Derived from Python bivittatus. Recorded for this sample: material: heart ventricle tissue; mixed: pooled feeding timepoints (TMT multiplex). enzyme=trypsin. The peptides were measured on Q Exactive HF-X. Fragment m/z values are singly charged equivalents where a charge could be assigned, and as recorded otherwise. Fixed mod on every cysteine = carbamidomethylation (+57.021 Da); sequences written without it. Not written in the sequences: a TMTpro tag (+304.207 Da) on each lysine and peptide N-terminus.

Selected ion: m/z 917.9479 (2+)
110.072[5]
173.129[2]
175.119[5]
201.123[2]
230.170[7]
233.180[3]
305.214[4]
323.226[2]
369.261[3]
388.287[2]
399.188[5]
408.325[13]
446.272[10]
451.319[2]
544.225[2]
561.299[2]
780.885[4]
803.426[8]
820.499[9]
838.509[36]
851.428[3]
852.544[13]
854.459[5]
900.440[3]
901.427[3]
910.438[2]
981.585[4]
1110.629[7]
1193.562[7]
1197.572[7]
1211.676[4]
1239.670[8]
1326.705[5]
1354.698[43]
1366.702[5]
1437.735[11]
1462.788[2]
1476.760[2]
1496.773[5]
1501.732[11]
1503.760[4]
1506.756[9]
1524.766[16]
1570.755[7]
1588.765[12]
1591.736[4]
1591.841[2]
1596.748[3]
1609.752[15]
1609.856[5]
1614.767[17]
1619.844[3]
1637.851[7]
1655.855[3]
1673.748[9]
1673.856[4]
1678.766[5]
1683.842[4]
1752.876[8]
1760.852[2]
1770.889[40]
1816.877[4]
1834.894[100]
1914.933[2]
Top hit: KDEEEDM[Oxidation]SLD [secure]
Modified residues: oxidation on M7
Chemical formula: C63[13C]14H125N13[15N]4O31S
Calculated monoisotopic mass: 1833.8799 Da
Bonds covered: 8 of 9
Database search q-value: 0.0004
Source protein: Proteasomal ubiquitin receptor ADRM1 (ADRM1, A0A9F2RAJ9)
Organism: Python bivittatus
Peak identities: 852.544 = b2 | 981.585 = b3 | 1110.629 = b4 | 1239.670 = b5 | 1354.698 = b6 | 1501.732 = b7 | 1588.765 = b8 | 851.428 = b9²⁺ | 1437.735 = b7-CH4SO | 1524.766 = b8-CH4SO | 1570.755 = b8-H2O | 1637.851 = b9-CH4SO | 1683.842 = b9-H2O | 1211.676 = a5 | 1326.705 = a6 | 1834.894 = precursor | 305.214 = whole tag